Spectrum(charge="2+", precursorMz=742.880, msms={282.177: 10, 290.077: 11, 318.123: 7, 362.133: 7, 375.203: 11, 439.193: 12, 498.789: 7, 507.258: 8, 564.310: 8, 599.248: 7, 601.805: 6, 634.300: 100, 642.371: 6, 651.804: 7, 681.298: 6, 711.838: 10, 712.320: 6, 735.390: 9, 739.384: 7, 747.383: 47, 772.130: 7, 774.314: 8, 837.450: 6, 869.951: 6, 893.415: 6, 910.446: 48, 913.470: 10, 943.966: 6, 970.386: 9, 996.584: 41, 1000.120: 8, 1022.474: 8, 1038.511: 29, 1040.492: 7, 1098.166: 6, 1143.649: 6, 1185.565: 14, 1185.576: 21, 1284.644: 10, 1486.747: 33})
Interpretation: VTVFQYIGELC(cam)R
Match confidence: very high
Chemical formula: C67H105N17O19S; Monoisotopic mass: 1483.7493 Da; Intensity explained: 48%; Bonds covered: 6 of 11; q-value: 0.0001; Residues whose order the peaks leave open: V1-T2, G8-R12
Labelled peaks:
- y5, 634.300
- y7, 910.446
- y6, 747.383
- y8, 1038.511
- y9, 1185.576
- int(VFQ), 375.203
- y10, 1284.644
- y2-NH3, 318.123
- y7-NH3, 893.415

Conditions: The sample was prepared from Homo sapiens. Digestion was done with trypsin. The experiment used timsTOF Pro as its mass spectrometer. Where isotope peaks gave a fragment's charge, it was converted to its singly charged m/z.